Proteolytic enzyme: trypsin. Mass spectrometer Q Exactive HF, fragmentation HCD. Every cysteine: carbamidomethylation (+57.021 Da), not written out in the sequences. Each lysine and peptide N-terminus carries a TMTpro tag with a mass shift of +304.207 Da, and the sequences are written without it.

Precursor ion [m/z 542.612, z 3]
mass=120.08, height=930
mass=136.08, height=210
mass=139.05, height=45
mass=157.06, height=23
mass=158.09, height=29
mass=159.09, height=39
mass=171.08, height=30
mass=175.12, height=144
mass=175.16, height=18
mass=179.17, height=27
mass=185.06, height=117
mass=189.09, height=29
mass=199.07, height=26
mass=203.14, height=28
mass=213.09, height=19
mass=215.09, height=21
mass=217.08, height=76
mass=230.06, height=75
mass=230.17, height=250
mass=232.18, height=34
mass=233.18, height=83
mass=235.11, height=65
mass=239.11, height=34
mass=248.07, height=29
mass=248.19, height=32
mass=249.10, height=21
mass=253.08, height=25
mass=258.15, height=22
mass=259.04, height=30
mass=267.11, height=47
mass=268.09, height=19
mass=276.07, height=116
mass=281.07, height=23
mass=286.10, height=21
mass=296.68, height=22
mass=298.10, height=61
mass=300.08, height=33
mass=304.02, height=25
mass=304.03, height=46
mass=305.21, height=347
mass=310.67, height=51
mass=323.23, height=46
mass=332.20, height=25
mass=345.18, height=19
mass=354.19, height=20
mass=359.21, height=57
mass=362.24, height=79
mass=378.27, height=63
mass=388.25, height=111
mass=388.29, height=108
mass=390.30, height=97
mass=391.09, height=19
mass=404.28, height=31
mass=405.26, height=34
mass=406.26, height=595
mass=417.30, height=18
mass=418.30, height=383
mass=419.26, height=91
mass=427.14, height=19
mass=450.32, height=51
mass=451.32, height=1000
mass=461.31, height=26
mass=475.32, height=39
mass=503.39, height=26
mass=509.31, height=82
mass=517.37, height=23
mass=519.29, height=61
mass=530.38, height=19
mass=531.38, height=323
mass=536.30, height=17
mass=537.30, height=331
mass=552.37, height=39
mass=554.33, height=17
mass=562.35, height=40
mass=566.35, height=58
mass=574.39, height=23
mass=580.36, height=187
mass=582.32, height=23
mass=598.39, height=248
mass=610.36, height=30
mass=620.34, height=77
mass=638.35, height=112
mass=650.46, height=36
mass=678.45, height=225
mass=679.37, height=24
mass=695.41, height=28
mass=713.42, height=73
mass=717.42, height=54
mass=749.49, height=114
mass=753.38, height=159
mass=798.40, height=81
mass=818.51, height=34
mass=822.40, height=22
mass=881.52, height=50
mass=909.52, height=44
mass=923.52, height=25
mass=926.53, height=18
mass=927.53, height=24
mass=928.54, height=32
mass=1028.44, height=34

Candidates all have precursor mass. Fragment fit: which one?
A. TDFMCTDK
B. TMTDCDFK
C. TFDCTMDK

Option B. Matches (b and y ions) = 3 for A, 8 for B and 3 for C.

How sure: 99%
Peaks accounted for: 451.32 is y1, 598.39 is y2, 713.42 is y3, 406.26 is b1, 537.30 is b2, 638.35 is b3, 753.38 is b4, 1028.44 is b6, 695.41 is y3-H2O, 519.29 is b2-H2O, 620.34 is b3-H2O, 378.27 is a1, 509.31 is a2, 610.36 is a3, 189.09 is internal-TD-CO, 199.07 is internal-TD-H2O, 217.08 is internal-TD, 248.07 is internal-DC-CO, 276.07 is internal-DC, 391.09 is internal-DCD, 120.08 is imm(F), 305.21 is intact tag